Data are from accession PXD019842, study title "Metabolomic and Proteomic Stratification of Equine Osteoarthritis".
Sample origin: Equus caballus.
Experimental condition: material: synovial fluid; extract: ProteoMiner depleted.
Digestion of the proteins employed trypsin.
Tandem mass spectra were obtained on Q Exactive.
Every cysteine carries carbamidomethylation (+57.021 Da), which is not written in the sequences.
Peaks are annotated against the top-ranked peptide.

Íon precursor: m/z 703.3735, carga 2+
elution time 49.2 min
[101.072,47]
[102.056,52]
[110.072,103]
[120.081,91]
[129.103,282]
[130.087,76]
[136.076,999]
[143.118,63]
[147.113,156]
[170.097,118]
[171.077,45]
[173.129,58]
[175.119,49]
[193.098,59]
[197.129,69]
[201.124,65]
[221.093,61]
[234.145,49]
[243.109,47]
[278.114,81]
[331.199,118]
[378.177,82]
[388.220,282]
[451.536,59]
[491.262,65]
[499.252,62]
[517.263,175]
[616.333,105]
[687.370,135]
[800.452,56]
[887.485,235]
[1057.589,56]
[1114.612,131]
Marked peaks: [(147.113, "y_1"), (234.145, "y_2"), (331.199, "y_3"), (388.220, "y_4"), (517.263, "y_5"), (616.333, "y_6"), (687.370, "y_7"), (800.452, "y_8"), (887.485, "y_9"), (1057.589, "y_11"), (1114.612, "y_12"), (129.103, "y_1-H2O"), (130.087, "y_1-NH3"), (499.252, "y_5-H2O"), (101.072, "a_2"), (173.129, "int IS-CO"), (193.098, "int GY-CO"), (201.124, "int IS"), (221.093, "int GY"), (278.114, "int GYG"), (102.056, "immonium E"), (136.076, "immonium Y")]
Sequence: AGYGGISLAVEGPSK - very high, 99%
PTMs: none
Monoisotopic mass: 1404.7249 Da
Explained intensity: 81%
Cleavages seen: 11 of 14
Source protein: Filamin B (FLNB, A0A5F5PVA4)
Location: 2061-2075
Observed mass: 1404.732 Da
Peptide ends: one end was not made by the enzyme
Order not shown by the fragments: A1-Y3, G5-I6